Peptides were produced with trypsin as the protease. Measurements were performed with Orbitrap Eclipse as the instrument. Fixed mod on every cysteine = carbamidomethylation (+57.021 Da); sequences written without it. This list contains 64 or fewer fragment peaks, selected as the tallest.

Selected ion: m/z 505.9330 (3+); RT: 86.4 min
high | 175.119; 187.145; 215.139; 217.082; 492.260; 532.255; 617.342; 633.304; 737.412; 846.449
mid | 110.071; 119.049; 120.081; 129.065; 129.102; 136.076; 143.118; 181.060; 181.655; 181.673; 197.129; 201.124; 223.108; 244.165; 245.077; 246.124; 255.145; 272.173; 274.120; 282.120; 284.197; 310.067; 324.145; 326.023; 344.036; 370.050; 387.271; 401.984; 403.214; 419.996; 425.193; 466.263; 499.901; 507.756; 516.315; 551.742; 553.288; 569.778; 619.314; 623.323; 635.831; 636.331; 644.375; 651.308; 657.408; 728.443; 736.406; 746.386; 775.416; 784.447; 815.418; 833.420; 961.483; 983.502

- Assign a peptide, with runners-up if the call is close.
  ELIGAAGASLTEMPR
Match probability: 99%
Other possibilities: none

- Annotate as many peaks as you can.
  175.119: y1
215.139: a2
255.145: y2-NH3
272.173: y2
284.197: LIG internal
403.214: y3
466.263: b5-H2O
507.756: y10-H2O++
532.255: y4
633.304: y5
746.386: y6
815.418: y7-H2O
833.420: y7
961.483: y9

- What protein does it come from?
  Probable iron-sulfur-binding reductase (Rv0338c, O33268), residues 627 to 641.

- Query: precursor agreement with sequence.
  Theoretical m/z = 505.9327, thus error = +0.6 ppm.

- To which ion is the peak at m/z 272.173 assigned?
  m/z 272.173 is due to y2, that is, the last 2 residues (PR), charge 1+.

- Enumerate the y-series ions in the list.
  y1, y2, y3, y4, y5, y6, y7 and y9.